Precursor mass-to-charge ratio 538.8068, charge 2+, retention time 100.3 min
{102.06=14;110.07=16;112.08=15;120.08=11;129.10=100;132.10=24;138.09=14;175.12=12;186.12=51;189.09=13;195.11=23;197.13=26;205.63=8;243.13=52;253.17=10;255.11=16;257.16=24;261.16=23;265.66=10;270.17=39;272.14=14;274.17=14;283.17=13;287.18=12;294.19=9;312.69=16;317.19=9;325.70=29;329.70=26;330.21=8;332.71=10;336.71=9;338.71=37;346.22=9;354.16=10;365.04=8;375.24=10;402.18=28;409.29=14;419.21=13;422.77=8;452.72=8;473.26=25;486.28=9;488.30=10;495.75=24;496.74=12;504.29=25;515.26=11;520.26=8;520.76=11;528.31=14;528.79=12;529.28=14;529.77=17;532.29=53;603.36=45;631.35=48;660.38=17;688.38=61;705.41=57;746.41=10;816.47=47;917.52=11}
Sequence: DRFLVGKEL (99%)
Mods: none; Share of listed intensity explained: 38%; Cleavages seen: 7 of 8; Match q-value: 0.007; Protein's organism: Homo sapiens; Order not fixed by the main ion series: D1-R2
Annotated peaks: {"102.06": "E immonium", "120.08": "F immonium", "132.10": "y1", "243.13": "y2-H2O", "255.11": "b2-NH3", "272.14": "b2", "402.18": "b3-NH3", "419.21": "b3", "473.26": "b8++", "504.29": "a4", "515.26": "b4-NH3", "528.31": "y5-NH3", "532.29": "b4", "603.36": "a5", "631.35": "b5", "660.38": "a6", "688.38": "b6", "816.47": "b7"}

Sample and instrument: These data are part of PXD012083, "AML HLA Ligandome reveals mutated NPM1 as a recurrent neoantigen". Organism(s): Homo sapiens. Digestion: none; peptides measured without protease treatment. These are HCD spectra.